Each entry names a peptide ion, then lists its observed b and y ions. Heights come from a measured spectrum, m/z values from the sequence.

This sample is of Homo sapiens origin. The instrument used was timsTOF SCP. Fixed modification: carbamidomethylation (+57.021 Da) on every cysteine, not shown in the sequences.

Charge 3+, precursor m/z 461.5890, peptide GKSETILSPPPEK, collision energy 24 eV
470.261 (100) (y4)
567.314 (85) (y5)
616.330 (61) (b6)
654.346 (53) (y6)
729.414 (65) (b7)

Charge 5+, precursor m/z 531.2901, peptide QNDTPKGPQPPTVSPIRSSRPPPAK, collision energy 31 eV
412.255 (69) (y4)
459.183 (35) (b4)
483.736 (79) (b9(2+))
498.291 (80) (y9(2+))
509.308 (29) (y5)
556.236 (62) (b5)
603.359 (100) (y11(2+))
646.875 (63) (y12(2+))
696.410 (67) (y13(2+))
746.933 (50) (y14(2+))
752.441 (32) (y7)
795.460 (81) (y15(2+))
838.405 (35) (b8)
843.986 (57) (y16(2+))
985.053 (95) (y19(2+))

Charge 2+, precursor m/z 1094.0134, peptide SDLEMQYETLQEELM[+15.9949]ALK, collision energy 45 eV
260.197 (34) (y2)
316.150 (33) (b3)
331.234 (37) (y3)
445.193 (100) (b4)
478.269 (31) (y4)
576.233 (82) (b5)
591.353 (27) (y5)
704.292 (16) (b6)
720.396 (21) (y6)
849.439 (41) (y7)
867.355 (29) (b7)
977.497 (20) (y8)
996.398 (33) (b8)
1090.581 (18) (y9)
1097.446 (26) (b9)
1191.629 (29) (y10)
1320.672 (12) (y11)
1483.735 (21) (y12)

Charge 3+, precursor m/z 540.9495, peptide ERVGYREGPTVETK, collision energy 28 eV
248.160 (84) (y2)
366.200 (57) (y7(2+))
377.203 (22) (y3)
445.728 (52) (b7(2+))
476.271 (19) (y4)
522.765 (9) (b9(2+))
573.289 (45) (b10(2+))
618.815 (32) (y11(2+))
622.823 (100) (b11(2+))
668.349 (74) (y12(2+))
674.372 (44) (y6)
687.344 (74) (b12(2+))
731.393 (19) (y7)
737.868 (49) (b13(2+))
746.399 (26) (y13(2+))
761.405 (21) (b6)
860.436 (25) (y8)
947.469 (20) (b8)

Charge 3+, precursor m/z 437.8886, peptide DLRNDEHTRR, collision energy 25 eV
285.167 (73) (y4(2+))
331.220 (91) (y2)
349.688 (32) (y5(2+))
385.219 (43) (b3)
407.202 (83) (y6(2+))
432.268 (36) (y3)
464.223 (84) (y7(2+))
499.262 (89) (b4)
542.274 (46) (y8(2+))
569.273 (97) (b9(2+))
569.327 (24) (y4)
614.289 (100) (b5)
743.332 (52) (b6)

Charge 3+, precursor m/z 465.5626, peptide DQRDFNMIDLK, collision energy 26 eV
260.197 (69) (y2)
375.224 (62) (y3)
400.194 (39) (b3)
488.308 (45) (y4)
515.221 (100) (b4)
619.348 (60) (y5)
662.289 (56) (b5)
776.332 (13) (b6)
907.373 (37) (b7)

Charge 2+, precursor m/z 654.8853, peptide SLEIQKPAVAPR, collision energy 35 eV
330.166 (42) (b3)
343.209 (36) (y3)
442.277 (24) (y4)
443.250 (36) (b4)
513.314 (25) (y5)
571.309 (19) (b5)
610.367 (100) (y6)
699.404 (14) (b6)
738.462 (45) (y7)
796.456 (16) (b7)
866.521 (19) (y8)
867.493 (43) (b8)
979.605 (6) (y9)
1037.599 (9) (b10)
1108.647 (24) (y10)

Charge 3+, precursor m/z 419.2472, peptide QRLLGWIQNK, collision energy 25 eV
261.156 (28) (y2)
285.167 (59) (b2)
377.722 (91) (b6(2+))
389.214 (48) (y3)
398.251 (95) (b3)
502.298 (80) (y4)
511.335 (81) (b4)
555.314 (48) (b9(2+))
568.357 (96) (b5)
688.378 (36) (y5)
745.399 (35) (y6)
754.436 (100) (b6)
867.520 (26) (b7)

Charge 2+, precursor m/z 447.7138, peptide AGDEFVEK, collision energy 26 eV
244.093 (12) (b3)
276.155 (35) (y2)
373.135 (22) (b4)
375.224 (57) (y3)
520.204 (41) (b5)
522.292 (74) (y4)
619.272 (39) (b6)
651.335 (43) (y5)
748.315 (18) (b7)
766.362 (47) (y6)
823.383 (100) (y7)